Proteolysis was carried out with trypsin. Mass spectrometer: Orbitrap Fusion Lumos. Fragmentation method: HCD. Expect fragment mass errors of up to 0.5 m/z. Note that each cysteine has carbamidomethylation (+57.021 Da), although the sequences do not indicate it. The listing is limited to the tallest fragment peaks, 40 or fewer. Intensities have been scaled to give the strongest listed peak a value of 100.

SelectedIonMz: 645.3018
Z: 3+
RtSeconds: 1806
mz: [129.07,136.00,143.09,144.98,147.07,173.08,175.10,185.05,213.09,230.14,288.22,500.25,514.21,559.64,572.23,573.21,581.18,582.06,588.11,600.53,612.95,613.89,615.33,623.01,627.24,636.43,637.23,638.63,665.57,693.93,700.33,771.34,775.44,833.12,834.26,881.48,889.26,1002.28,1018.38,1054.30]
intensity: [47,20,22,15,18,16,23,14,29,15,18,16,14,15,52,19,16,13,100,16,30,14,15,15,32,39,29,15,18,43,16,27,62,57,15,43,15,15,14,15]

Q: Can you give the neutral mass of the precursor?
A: 1932.884 Da, obtained as 3 × (m/z − 1.00728).

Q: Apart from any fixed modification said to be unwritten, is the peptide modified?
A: Nope.

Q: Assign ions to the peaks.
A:
ion	m/z
y(1) +R	175.10
y(5)	572.23
y(6) +K	700.33
y(7) +A	771.34
y(9)(2+) +QV	500.25
y(12)(2+) +ESD	665.57
y(13)(2+) +G	693.93
y(14)(2+) +Y	775.44
y(15)(2+) +D	833.12
y(16)(2+) +P	881.48
y(16)(3+)	588.11
b(2) +AT	173.08
a(2)	144.98
imm(Y)	136.00
y(5)+i	573.21

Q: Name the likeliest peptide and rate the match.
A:
1. ATPDYGESDQVAKPQGDR (0.99)

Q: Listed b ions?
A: b2.

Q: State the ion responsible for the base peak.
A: m/z 588.11 = y(16)(3+); the last 16 residues (PDYGESDQVAKPQGDR), charge 3+.

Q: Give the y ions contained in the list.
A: y1, y5, y6, y7, y9, y12, y13, y14, y15 and y16.

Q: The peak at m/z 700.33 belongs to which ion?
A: m/z 700.33: y(6), the last 6 residues (KPQGDR), charge 1+.